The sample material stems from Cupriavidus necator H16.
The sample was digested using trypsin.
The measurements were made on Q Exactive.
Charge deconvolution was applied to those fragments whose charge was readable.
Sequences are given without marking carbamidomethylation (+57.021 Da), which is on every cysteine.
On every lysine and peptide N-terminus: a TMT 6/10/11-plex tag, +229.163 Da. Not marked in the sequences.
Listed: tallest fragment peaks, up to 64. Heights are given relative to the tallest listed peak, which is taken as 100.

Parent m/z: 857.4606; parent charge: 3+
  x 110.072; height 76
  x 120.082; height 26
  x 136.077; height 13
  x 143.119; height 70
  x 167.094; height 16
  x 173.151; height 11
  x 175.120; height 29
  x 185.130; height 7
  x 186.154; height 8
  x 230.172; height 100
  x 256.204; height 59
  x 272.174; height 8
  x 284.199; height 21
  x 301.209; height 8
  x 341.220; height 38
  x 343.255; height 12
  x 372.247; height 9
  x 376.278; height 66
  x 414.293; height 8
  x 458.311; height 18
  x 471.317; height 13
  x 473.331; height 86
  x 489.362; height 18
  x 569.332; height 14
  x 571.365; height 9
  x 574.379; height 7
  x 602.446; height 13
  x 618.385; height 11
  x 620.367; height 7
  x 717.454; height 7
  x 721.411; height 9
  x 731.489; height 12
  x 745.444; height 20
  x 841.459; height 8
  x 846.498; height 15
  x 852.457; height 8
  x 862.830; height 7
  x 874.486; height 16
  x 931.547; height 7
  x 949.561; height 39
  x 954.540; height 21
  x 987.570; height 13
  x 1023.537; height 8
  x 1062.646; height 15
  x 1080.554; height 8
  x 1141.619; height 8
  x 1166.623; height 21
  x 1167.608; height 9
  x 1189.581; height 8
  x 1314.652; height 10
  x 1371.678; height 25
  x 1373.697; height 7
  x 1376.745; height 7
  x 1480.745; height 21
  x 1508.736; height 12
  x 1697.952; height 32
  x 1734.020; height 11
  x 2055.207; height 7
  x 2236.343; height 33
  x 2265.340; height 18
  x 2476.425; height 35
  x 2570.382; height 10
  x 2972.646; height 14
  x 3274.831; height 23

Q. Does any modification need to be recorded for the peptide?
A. No modifications to list.

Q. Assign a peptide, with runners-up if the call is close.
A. LNYTSSGAGSFGHLSMELLK [confident]

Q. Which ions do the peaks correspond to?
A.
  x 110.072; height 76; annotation H immonium
  x 120.082; height 26; annotation F immonium
  x 136.077; height 13; annotation Y immonium
  x 143.119; height 70; annotation n/a
  x 167.094; height 16; annotation n/a
  x 173.151; height 11; annotation n/a
  x 175.120; height 29; annotation n/a
  x 185.130; height 7; annotation n/a
  x 186.154; height 8; annotation n/a
  x 230.172; height 100; annotation tag ion
  x 256.204; height 59; annotation n/a
  x 272.174; height 8; annotation n/a
  x 284.199; height 21; annotation n/a
  x 301.209; height 8; annotation n/a
  x 341.220; height 38; annotation n/a
  x 343.255; height 12; annotation b1
  x 372.247; height 9; annotation n/a
  x 376.278; height 66; annotation y1
  x 414.293; height 8; annotation n/a
  x 458.311; height 18; annotation n/a
  x 471.317; height 13; annotation n/a
  x 473.331; height 86; annotation n/a
  x 489.362; height 18; annotation y2
  x 569.332; height 14; annotation n/a
  x 571.365; height 9; annotation n/a
  x 574.379; height 7; annotation n/a
  x 602.446; height 13; annotation y3
  x 618.385; height 11; annotation n/a
  x 620.367; height 7; annotation b3
  x 717.454; height 7; annotation n/a
  x 721.411; height 9; annotation b4
  x 731.489; height 12; annotation y4
  x 745.444; height 20; annotation n/a
  x 841.459; height 8; annotation n/a
  x 846.498; height 15; annotation n/a
  x 852.457; height 8; annotation n/a
  x 862.830; height 7; annotation n/a
  x 874.486; height 16; annotation n/a
  x 931.547; height 7; annotation y6-H2O
  x 949.561; height 39; annotation y6
  x 954.540; height 21; annotation n/a
  x 987.570; height 13; annotation n/a
  x 1023.537; height 8; annotation b8
  x 1062.646; height 15; annotation y7
  x 1080.554; height 8; annotation b9
  x 1141.619; height 8; annotation n/a
  x 1166.623; height 21; annotation n/a
  x 1167.608; height 9; annotation n/a
  x 1189.581; height 8; annotation n/a
  x 1314.652; height 10; annotation b11
  x 1371.678; height 25; annotation b12
  x 1373.697; height 7; annotation n/a
  x 1376.745; height 7; annotation n/a
  x 1480.745; height 21; annotation a13
  x 1508.736; height 12; annotation b13
  x 1697.952; height 32; annotation n/a
  x 1734.020; height 11; annotation n/a
  x 2055.207; height 7; annotation n/a
  x 2236.343; height 33; annotation n/a
  x 2265.340; height 18; annotation n/a
  x 2476.425; height 35; annotation n/a
  x 2570.382; height 10; annotation parent
  x 2972.646; height 14; annotation n/a
  x 3274.831; height 23; annotation n/a

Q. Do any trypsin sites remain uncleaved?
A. Count: 0.

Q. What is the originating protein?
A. Probable extra-cytoplasmic solute receptor (H16_B1448, Q0K188), residues 163 to 182; it is shared, with other genes numbering 1.

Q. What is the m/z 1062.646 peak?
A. The signal at m/z 1062.646 is annotated y7: the last 7 residues (LSMELLK), charge 1+.